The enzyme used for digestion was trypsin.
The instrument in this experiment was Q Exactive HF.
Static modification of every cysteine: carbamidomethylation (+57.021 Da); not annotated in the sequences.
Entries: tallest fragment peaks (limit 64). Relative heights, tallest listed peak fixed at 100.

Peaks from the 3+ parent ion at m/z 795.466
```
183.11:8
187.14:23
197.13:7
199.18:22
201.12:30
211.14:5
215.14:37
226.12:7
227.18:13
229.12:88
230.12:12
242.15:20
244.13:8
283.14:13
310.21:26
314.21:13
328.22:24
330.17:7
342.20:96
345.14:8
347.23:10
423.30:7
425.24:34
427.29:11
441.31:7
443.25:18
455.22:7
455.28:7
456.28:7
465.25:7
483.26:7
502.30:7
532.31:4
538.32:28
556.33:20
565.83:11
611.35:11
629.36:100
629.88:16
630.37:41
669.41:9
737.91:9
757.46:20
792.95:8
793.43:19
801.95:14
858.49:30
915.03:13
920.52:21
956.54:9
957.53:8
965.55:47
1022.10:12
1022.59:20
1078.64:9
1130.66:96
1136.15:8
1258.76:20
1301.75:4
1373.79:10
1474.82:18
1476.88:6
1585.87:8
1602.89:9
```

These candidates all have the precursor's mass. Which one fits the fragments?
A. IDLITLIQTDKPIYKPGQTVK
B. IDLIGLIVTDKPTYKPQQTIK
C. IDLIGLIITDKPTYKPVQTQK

A, IDLITLIQTDKPIYKPGQTVK. Number of matched b and y ions: 25 for A, 7 for B and 7 for C.

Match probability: 0.99
Assignments:
187.14  int IT-CO
197.13  int IT-H2O
199.18  int LI-CO
201.12  a2
211.14  int PI
215.14  int IT
227.18  int LI
229.12  b2
242.15  int IQ
244.13  int DK
283.14  int PGQ
310.21  int LIT-H2O
314.21  a3
328.22  int LIT
342.20  b3
345.14  int QTD
347.23  y3
427.29  a4
441.31  int LITL
443.25  int DLIT
455.28  b4
456.28  int TLIQ
483.26  int PGQTV
502.30  int KPIY
532.31  y5
538.32  b5-H2O
556.33  b5
565.83  y10(2+)
611.35  y6-H2O
629.36  y6
629.88  y11(2+)
669.41  b6
737.91  y13(2+)
757.46  y7
792.95  y14-H2O(2+)
793.43  y14-NH3(2+)
801.95  y14(2+)
858.49  y15(2+)
915.03  y16(2+)
920.52  y8
956.54  y17-H2O(2+)
965.55  y17(2+)
1022.10  y18(2+)
1022.59  y18(2+) iso1
1078.64  y19(2+)
1130.66  y10
1136.15  y20(2+)
1258.76  y11
1373.79  y12
1474.82  y13
1585.87  y14-NH3
1602.89  y14